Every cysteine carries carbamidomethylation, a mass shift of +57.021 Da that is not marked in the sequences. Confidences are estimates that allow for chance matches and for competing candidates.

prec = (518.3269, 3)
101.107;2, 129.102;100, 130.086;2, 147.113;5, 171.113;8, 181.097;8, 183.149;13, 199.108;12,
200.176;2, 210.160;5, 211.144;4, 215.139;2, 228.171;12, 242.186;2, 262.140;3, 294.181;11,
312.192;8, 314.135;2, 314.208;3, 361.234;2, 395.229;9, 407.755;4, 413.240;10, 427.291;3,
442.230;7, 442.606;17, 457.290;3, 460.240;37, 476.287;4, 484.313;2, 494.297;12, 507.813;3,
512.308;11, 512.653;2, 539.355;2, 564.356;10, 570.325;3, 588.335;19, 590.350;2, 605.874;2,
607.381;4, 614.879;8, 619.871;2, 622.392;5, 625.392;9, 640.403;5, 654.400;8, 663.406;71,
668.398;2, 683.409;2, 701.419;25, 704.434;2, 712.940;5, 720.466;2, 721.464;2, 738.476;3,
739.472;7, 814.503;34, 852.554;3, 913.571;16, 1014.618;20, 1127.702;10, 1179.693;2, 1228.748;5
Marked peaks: 129.10 (y1-H2O), 663.41 (y12²⁺), 460.24 (y4), 814.50 (y7), 701.42 (y6), 1014.62 (y9), 588.34 (y5), 442.61 (y12³⁺), 913.57 (y8), 199.11 (internal-PT), 228.17 (b2), 512.31 (internal-PTLTV), 1127.70 (y10), 413.24 (internal-PTLT), 564.36 (y10²⁺), 625.39 (internal-PTLTVI), 654.40 (y12-H2O²⁺), 614.88 (y11²⁺), 181.10 (internal-PT-H2O), 312.19 (b6-NH3²⁺), 171.11 (internal-PT-CO), 739.47 (b7), 442.23 (y4-H2O), 712.94 (y13²⁺), 210.16 (b2-H2O), 1228.75 (y11), 640.40 (b6), 622.39 (b6-H2O), 147.11 (y1), 211.14 (b2-NH3), 407.76 (y7²⁺), 427.29 (internal-LTVI), 457.29 (y8²⁺), 570.33 (y5-H2O), 507.81 (y9²⁺), 262.14 (y2), 314.21 (internal-LTV), 852.55 (b8), 721.46 (b7-H2O), 242.19 (internal-IK), 683.41 (y6-H2O), 539.36 (b5), 130.09 (y1-NH3), 605.87 (y11-H2O²⁺), 512.65 (parent-NH3³⁺), 215.14 (internal-TL), 101.11 (a1), 314.14 (internal-PTD), 200.18 (a2), 361.23 (b7-H2O²⁺)
Suggested sequence: KVPTLTVIIKPTDK
Estimated confidence: confident, 99%
PTMs: none; Elemental formula: C72H129N17O20; Theoretical neutral mass: 1551.9600 Da; Precursor mass error: -0.7 ppm; Share of listed intensity explained: 89%; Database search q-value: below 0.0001; Observed mass: 1551.959 Da

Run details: Origin (species): Prevotella intermedia ATCC 25611 = DSM 20706. The sample: strain: ATCC 25611. Digestion of the proteins employed trypsin. Mass spectrometer: Orbitrap Fusion Lumos.